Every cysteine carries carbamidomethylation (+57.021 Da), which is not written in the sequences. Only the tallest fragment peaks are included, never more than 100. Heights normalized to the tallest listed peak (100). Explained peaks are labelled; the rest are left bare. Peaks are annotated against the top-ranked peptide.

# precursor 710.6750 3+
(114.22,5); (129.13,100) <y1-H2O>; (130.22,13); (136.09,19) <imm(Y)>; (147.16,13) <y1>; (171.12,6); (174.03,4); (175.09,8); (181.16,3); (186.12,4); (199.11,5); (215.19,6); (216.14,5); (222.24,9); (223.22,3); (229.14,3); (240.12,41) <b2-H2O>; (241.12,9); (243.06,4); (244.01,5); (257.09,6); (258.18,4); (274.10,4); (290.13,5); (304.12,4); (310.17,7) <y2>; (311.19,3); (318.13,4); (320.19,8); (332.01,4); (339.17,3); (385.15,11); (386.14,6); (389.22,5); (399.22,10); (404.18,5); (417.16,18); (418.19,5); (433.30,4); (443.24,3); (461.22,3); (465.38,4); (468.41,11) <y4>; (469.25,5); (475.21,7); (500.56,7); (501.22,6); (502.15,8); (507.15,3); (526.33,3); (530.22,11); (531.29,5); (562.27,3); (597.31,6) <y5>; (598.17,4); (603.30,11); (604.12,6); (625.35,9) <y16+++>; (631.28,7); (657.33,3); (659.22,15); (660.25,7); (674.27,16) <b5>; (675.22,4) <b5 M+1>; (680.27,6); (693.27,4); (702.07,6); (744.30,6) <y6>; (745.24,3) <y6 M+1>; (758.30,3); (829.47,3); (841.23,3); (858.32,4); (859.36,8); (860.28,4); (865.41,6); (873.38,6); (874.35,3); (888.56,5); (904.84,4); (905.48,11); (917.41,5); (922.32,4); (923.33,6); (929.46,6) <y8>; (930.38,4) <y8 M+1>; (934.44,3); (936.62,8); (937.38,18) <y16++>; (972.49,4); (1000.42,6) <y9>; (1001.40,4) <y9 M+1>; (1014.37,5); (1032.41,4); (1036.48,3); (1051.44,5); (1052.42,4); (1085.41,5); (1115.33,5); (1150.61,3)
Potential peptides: {"EKPTW[Dioxidation]LEVDAGKM[Oxidation]EGTYK": "85%"}
Molecular formula: C93H144N22O33S
Monoisotopic mass: 2128.9987 Da
Precursor error: +2.1 ppm
Bond coverage: 9 of 17
Residues the ladder does not order: E1-K2, P3-W5, L6-D9, G11-K12, G15-T16

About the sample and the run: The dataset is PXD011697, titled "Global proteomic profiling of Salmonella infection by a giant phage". Source organism: Salmonella phage SPN3US. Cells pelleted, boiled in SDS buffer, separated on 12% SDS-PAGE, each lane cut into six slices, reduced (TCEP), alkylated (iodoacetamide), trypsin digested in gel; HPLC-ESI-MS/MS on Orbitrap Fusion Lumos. Recorded for this sample: material: cells; medium: M9CA medium with glucose. For digestion, trypsin was used. Recorded on Orbitrap Fusion Lumos. Low-resolution MS/MS; allow 0.5 m/z on fragment masses.